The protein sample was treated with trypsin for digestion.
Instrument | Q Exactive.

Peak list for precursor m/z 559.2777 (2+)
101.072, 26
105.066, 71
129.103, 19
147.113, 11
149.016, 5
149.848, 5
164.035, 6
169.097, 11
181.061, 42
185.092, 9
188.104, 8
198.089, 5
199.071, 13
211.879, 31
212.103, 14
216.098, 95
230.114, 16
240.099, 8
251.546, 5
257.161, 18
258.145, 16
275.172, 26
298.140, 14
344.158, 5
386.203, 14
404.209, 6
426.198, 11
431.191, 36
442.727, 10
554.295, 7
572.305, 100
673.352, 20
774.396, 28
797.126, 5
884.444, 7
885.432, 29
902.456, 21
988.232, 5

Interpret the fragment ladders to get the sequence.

Precursor record: m/z 559.2777 | charge 2+ | neutral mass 1116.541 Da.

y series, reading in from the C-terminus, initial value water plus a proton (19.018):
y1 147.113: +128.095 = K
y2 275.172: +128.059 = Q
y3 404.209: +129.037 = E
y5 572.305: +168.096 = possibly A + P (order not shown)
y6 673.352: +101.047 = T
y7 774.396: +101.044 = T
y8 902.456: +128.060 = Q
Delta mass, final y ion to intact peptide (MH+): 215.09 = possibly N + T, or Q + S (order not shown)

We read the b series from the N-terminus, starting from a proton (1.007):
b2 216.098: +215.091 = possibly N + T, or Q + S (order not shown)
b3 344.158: +128.060 = Q

That gives <215.091>QTT<168.096>EQK; these steps do not settle the rest.

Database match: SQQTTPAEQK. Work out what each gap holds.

Gap 215.091 -> SQ (215.091)
Gap 168.096 -> PA (168.090)
The peptide's calculated mass is 1116.541 Da.

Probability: 0.99
Fragment matches: 101.072 -> Q immonium; 129.103 -> y1-H2O; 147.113 -> y1; 169.097 -> int(PA); 188.104 -> a2; 198.089 -> b2-H2O; 199.071 -> b2-NH3; 212.103 -> int(QT-H2O); 216.098 -> b2; 230.114 -> int(QT); 257.161 -> y2-H2O; 258.145 -> y2-NH3; 275.172 -> y2; 298.140 -> int(PAE); 344.158 -> b3; 386.203 -> y3-H2O; 404.209 -> y3; 426.198 -> int(PAEQ); 442.727 -> y8-H2O^2+; 554.295 -> y5-H2O; 572.305 -> y5; 673.352 -> y6; 774.396 -> y7; 884.444 -> y8-H2O; 885.432 -> y8-NH3; 902.456 -> y8